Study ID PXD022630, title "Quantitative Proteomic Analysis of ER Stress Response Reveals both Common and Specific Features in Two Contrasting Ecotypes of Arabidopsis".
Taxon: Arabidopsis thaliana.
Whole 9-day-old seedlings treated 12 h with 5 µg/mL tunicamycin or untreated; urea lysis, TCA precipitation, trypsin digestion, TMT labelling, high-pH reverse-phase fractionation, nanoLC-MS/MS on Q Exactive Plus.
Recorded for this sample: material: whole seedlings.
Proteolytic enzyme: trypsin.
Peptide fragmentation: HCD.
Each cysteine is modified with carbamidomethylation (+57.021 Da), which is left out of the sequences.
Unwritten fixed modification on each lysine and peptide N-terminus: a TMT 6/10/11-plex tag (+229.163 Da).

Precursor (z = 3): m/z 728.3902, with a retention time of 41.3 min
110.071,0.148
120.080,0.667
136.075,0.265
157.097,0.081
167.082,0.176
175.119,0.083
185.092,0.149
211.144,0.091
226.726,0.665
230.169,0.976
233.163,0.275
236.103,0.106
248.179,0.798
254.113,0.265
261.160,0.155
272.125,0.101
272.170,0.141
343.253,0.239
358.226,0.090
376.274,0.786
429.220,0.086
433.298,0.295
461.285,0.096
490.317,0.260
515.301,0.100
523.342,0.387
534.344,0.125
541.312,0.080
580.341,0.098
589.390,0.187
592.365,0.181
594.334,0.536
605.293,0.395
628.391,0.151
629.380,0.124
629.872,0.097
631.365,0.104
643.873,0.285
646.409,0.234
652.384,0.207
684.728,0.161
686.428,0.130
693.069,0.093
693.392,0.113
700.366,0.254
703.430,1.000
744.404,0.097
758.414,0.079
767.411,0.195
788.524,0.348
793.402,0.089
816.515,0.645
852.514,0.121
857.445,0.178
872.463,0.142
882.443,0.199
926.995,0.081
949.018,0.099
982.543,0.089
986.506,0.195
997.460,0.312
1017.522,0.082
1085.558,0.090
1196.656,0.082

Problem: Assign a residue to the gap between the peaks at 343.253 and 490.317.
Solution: The step is 147.064; phenylalanine (F) has residue mass 147.068 and matches it.

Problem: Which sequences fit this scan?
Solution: IFVGGIPSSVDDDEFK (secure, 99%)

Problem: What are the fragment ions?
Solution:
mz,ion
120.080,immonium F
230.169,cleaved tag
254.113,PSS-18 internal
272.125,PSS internal
343.253,b1
376.274,y1
490.317,b2
523.342,y2
589.390,b3
628.391,b4-18
646.409,b4
652.384,y3
703.430,b5
767.411,y4
788.524,a6
816.515,b6
882.443,y5
997.460,y6

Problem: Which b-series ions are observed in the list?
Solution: b1, b2, b3, b4, b5 and b6.